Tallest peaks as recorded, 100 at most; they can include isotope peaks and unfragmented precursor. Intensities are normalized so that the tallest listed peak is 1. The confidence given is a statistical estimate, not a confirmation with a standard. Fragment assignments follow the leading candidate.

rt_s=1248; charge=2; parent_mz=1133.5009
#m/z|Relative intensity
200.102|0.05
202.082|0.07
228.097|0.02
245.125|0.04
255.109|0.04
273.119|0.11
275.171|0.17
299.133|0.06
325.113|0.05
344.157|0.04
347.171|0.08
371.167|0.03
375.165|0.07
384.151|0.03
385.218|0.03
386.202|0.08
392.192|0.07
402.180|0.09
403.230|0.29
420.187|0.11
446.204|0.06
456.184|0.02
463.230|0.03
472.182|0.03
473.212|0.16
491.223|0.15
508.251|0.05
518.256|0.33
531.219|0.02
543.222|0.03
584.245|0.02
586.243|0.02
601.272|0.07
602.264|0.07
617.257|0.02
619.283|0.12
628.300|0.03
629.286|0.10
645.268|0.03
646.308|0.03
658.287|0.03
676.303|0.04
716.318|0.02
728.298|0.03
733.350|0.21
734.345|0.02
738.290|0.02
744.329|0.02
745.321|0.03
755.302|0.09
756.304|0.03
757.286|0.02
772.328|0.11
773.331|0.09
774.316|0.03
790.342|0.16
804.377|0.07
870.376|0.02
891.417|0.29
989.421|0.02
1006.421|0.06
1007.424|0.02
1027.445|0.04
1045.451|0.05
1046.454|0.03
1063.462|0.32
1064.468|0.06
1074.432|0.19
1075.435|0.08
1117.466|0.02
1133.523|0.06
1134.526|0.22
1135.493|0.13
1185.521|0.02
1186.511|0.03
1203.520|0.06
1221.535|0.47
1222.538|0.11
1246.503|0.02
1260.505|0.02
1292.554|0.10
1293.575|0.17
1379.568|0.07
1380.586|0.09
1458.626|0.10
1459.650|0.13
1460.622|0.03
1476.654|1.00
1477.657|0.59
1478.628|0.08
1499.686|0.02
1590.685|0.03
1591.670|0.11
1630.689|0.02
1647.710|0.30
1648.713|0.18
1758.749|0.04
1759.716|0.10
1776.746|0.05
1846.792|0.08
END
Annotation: 275.171 is y3 +GAK, 403.230 is y4 +Q, 518.256 is y5 +N(+0.98), 646.308 is y6 +Q, 733.350 is y7 +S, 804.377 is y8 +A, 891.417 is y9 +S, 1006.421 is y10 +D, 1063.462 is y11 +G, 1221.535 is y13 +SA, 1292.554 is y14 +A, 1476.654 is y16 +PS, 1590.685 is y17 +N, 1647.710 is y18 +G, 1846.792 is y20 +AQ, 202.082 is b3 +SGG, 273.119 is b4 +A, 420.187 is b5 +F, 491.223 is b6 +A, 619.283 is b7 +Q, 676.303 is b8 +G, 790.342 is b9 +N, 1045.451 is b12 +PSA, 1203.520 is b14 +SA, 385.218 is y4-18, 386.202 is y4-17, 629.286 is y6-17, 716.318 is y7-17, 989.421 is y10-17, 1117.466 is y12-17, 1458.626 is y16-18, 1459.650 is y16-17, 1630.689 is y18-17, 1758.749 is y19-17, 255.109 is b4-18, 402.180 is b5-18, 473.212 is b6-18, 601.272 is b7-18, 602.264 is b7-17, 658.287 is b8-18, 772.328 is b9-18, 870.376 is b10-17, 1027.445 is b12-18, 1185.521 is b14-18, 1186.511 is b14-17, 245.125 is a4, 392.192 is a5, 463.230 is a6, 200.102 is internal AQ, 299.133 is internal NPS, 347.171 is internal FAQ, 371.167 is internal AQGN, 773.331 is b9-18 isotope, 1007.424 is y10 isotope, 1046.454 is b12 isotope, 1064.468 is y11 isotope, 1222.538 is y13 isotope, 1477.657 is y16 isotope, 1648.713 is y18 isotope
Call: SGGAFAQGNPSASAGDSASQN(+0.98)QGAK
Chance of being right: 99%
Mods: deamidation on N21
Formula: C90H140N30O39
Monoisotopic mass: 2264.9894 Da
Precursor error: -0.9 ppm
Share of listed intensity explained: 76%
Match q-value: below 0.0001
Protein: Uncharacterized protein (SMACR_06294, A0A8S9A3K9)
Protein's organism: Sordaria macrospora
Measured neutral mass: 2264.987 Da
Order taken from the database: S1-G3, P10-S11, S13-A14, G23-K25

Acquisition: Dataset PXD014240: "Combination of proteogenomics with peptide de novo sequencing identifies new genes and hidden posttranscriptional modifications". The origin of the sample is Sordaria macrospora. Sample conditions: strain: R19027 (wild type); genotype: wild type; genome: PRJNA391581; material: mycelium; time: 7 days; medium: BMM liquid medium; method: trypsin digestion, pH 8. Proteins were proteolysed with trypsin.